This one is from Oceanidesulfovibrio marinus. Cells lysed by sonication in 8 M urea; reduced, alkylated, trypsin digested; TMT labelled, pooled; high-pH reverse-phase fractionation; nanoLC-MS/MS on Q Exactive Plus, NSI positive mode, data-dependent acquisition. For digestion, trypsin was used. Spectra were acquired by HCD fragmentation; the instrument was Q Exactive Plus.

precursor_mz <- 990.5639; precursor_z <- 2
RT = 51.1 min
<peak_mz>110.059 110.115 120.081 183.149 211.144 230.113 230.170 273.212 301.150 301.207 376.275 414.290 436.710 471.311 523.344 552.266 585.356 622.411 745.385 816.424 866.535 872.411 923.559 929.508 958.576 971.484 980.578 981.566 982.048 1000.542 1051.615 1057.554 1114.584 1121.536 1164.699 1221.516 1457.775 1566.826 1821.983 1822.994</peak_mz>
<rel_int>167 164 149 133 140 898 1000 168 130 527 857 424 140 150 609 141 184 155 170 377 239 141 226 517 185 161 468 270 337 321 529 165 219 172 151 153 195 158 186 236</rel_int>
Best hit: (tmt)-ALGNC(cam)AIAGGPFVFK(tmt) - 0.99
Formula: C86[13C]8H148N20[15N]2O22S | Error: +3.2 ppm | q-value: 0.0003 | Order taken from the database: P11-F12
Annotation: whole tag = 230.170, y1 = 376.275, y2 = 523.344, y8 = 1051.615, b1 = 301.207, b7 = 929.508, y7 = 980.578, b2 = 414.290, b6 = 816.424, precursor-NH3 2+ = 982.048, b8 = 1000.542, y5 = 866.535, y6 = 923.559, b10 = 1114.584, b13 = 1457.775, b4 = 585.356, b5 = 745.385, a1 = 273.212, b9 = 1057.554, y13 = 1566.826, y3 = 622.411, y9 = 1164.699, b3 = 471.311, imm. F = 120.081